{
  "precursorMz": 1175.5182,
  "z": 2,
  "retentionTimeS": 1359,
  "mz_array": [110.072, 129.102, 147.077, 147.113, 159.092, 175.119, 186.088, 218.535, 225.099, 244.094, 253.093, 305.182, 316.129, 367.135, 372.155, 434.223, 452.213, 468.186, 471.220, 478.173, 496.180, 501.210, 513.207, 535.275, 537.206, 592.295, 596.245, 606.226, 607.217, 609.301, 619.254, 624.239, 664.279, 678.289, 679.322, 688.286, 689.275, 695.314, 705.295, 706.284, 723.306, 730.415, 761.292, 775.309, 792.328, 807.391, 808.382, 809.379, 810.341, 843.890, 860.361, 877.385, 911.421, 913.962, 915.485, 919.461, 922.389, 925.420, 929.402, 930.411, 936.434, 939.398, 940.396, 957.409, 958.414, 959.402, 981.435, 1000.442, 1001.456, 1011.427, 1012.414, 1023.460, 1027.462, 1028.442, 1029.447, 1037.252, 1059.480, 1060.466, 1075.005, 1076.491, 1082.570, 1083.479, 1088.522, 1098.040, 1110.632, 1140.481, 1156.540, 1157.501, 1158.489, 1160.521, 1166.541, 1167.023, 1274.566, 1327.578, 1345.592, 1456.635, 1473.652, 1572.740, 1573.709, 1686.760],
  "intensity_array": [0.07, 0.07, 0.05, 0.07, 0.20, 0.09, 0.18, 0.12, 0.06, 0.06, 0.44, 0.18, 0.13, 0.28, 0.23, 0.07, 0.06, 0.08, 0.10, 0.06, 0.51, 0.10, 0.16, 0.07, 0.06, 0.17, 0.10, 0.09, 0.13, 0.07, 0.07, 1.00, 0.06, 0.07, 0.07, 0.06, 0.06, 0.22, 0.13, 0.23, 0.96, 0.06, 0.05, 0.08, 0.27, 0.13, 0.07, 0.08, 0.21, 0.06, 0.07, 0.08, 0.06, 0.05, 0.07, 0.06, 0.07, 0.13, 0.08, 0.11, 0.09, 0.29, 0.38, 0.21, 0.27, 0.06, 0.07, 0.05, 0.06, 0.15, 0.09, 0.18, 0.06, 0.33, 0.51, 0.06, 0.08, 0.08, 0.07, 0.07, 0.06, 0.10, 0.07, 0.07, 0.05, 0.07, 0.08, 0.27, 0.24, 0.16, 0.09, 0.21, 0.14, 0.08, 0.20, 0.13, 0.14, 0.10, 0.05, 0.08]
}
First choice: GQWEYNVQANHSESQGTEGTK
Match confidence: very high, 99%
Elemental formula: C98H144N30O38
Calculated monoisotopic mass: 2349.0258 Da
Precursor error: -1.7 ppm
Share of listed intensity explained: 24%
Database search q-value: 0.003
Cleavage: one end was not made by the enzyme
Peak annotations: 147.113 -> y1 | 305.182 -> y3 | 434.223 -> y4 | 535.275 -> y5 | 592.295 -> y6 | 807.391 -> y8 | 936.434 -> y9 | 1023.460 -> y10 | 1160.521 -> y11 | 1274.566 -> y12 | 1345.592 -> y13 | 1473.652 -> y14 | 1572.740 -> y15 | 1686.760 -> y16 | 843.890 -> y16^2 | 925.420 -> y17^2 | 186.088 -> b2 | 501.210 -> b4 | 664.279 -> b5 | 877.385 -> b7 | 1076.491 -> b9 | 1327.578 -> b11 | 129.102 -> y1-H2O | 1456.635 -> y14-NH3 | 981.435 -> y18-NH3^2 | 761.292 -> b6-NH3 | 860.361 -> b7-NH3 | 1167.023 -> precursor-NH3^2 | 468.186 -> int NHSE | 110.072 -> Imm-H | 159.092 -> Imm-W

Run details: Proteins were cut into peptides with trypsin. Spectra were acquired on Q Exactive.